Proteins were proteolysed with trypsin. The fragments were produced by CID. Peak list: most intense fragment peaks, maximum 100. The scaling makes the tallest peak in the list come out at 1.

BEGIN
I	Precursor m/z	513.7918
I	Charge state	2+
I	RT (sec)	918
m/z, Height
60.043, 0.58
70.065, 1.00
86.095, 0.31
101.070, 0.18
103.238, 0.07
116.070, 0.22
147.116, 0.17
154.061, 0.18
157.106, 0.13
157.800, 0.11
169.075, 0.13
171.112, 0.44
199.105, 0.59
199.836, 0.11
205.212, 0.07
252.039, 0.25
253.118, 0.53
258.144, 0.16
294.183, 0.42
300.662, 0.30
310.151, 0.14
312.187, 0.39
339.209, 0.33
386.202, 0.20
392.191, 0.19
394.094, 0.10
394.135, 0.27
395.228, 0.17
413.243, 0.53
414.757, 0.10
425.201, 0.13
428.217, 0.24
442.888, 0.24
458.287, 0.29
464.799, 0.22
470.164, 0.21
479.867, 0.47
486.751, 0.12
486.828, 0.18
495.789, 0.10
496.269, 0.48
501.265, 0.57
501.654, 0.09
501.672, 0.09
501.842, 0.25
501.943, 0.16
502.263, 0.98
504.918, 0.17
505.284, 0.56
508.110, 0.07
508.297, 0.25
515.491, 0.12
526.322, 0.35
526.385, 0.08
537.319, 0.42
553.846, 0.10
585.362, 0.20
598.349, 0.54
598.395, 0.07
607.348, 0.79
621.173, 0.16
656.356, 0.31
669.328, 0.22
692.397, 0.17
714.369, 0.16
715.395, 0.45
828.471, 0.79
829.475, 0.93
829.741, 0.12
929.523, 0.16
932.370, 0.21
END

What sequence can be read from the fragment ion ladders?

Precursor m/z = 513.7918, charge = 2+, neutral mass = 1025.569 Da.

y series read C-terminus first; origin at water plus a proton (19.018):
y1 147.116: +128.098 = K
y 501.265: +354.149 = residues not identified by this step
y 715.395: +214.130 = perhaps L/I + T (order unknown)
y 828.471: +113.076 = L/I
y 929.523: +101.052 = T
From the final y ion to the whole peptide (MH+): 97.05 = P

From the N-terminus, the b series, with one proton (1.007) as its origin:
b2 199.105: +198.098 = perhaps P + T (order unknown)
b3 312.187: +113.082 = L/I
b4 413.243: +101.056 = T
b5 526.322: +113.079 = L/I

Result: PTLTL<354.149>K, incomplete where a mass is shown. Mass does not tell L from I, so L stands for either.

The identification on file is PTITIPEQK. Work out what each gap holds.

354.149: PEQ, 354.154 by calculation
The peptide's calculated mass is 1025.576 Da.

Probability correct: 99%
Peak assignments:
- 70.065: P immonium
- 86.095: L/I immonium
- 101.070: Q immonium
- 147.116: y1
- 171.112: a2
- 199.105: b2
- 258.144: y2-NH3
- 294.183: b3-H2O
- 312.187: b3
- 386.202: y3-H2O
- 395.228: b4-H2O
- 413.243: b4
- 501.265: y4
- 505.284: precursor-NH3(2+)
- 526.322: b5
- 715.395: y6
- 828.471: y7
- 929.523: y8